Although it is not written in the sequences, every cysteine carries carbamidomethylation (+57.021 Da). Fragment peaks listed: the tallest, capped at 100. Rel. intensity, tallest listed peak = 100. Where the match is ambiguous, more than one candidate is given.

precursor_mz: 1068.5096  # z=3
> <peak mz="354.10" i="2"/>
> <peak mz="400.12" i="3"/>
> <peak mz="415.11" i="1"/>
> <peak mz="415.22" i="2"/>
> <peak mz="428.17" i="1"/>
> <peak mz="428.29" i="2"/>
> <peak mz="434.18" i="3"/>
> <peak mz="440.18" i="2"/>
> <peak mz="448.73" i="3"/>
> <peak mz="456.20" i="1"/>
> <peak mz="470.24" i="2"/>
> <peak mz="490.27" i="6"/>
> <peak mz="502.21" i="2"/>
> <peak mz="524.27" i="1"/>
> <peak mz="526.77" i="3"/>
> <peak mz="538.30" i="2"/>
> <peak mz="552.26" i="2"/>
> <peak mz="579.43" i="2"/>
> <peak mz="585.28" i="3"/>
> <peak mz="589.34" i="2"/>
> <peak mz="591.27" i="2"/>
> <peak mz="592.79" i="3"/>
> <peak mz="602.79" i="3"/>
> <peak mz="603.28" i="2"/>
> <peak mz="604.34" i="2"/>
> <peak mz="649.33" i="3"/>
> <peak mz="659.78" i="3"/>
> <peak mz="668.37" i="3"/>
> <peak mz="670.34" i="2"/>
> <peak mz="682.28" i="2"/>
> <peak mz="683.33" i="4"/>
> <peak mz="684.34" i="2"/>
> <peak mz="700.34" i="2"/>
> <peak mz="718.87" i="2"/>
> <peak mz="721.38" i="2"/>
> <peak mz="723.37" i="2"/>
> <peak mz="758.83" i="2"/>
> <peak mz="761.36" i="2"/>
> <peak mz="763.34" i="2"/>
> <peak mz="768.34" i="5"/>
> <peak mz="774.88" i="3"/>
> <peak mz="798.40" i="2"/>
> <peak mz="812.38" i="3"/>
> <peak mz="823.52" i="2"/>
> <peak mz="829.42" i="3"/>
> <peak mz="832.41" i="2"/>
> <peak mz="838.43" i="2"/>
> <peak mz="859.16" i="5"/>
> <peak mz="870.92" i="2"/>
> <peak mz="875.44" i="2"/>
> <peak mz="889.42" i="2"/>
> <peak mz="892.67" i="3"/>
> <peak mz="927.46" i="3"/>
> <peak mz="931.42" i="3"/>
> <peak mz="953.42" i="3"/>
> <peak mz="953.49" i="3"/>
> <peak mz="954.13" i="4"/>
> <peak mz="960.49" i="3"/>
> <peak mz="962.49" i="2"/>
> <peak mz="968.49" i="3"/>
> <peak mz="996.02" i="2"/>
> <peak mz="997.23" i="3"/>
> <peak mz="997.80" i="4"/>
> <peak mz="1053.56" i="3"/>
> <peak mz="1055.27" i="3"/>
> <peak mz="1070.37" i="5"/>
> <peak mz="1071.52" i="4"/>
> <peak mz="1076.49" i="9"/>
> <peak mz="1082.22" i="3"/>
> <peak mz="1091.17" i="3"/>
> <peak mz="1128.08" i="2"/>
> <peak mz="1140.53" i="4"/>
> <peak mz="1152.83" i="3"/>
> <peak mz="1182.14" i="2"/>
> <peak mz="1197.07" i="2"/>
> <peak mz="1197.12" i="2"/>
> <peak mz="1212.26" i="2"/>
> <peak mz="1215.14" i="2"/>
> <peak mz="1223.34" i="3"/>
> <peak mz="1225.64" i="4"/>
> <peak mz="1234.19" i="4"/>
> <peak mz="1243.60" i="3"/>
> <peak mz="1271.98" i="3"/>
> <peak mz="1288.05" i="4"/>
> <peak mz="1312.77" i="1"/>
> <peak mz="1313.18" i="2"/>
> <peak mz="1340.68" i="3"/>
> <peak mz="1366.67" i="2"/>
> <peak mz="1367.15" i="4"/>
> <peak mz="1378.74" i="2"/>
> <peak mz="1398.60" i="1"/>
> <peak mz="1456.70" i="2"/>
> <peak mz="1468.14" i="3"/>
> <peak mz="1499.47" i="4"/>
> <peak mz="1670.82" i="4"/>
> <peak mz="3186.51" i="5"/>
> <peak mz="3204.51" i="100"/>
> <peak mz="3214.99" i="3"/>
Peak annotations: y5 at 591.27, y10 at 1076.49, y11++ +K at 602.79, y14++ +AME at 768.34, y20++ at 1140.53, y21++ +L at 1197.07, b9++ at 526.77, b12 +MLC at 1456.70, b4-H2O at 456.20, b16-NH3++ at 927.46
Best match: DVMQSHLLQMLCLVAMEKPATTDSDDVR, 90%
Formula: C133H223N37O46S4; Share of listed intensity explained: 9%; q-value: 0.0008; From protein: Glucose-6-phosphate 1-dehydrogenase 2 (G6pd2, P97324); Organism: Mus musculus; Measured neutral mass: 3202.507 Da; Order taken from the database: D1-L7, M10-C12, L13-V14, A15-E17, P19-D23, S24-R28

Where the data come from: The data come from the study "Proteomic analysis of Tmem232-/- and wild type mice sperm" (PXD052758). Sample from Mus musculus. The sample was digested using trypsin. Spectrometer: timsTOF Pro. The software merged each recognised isotope cluster into one peak at charge 1.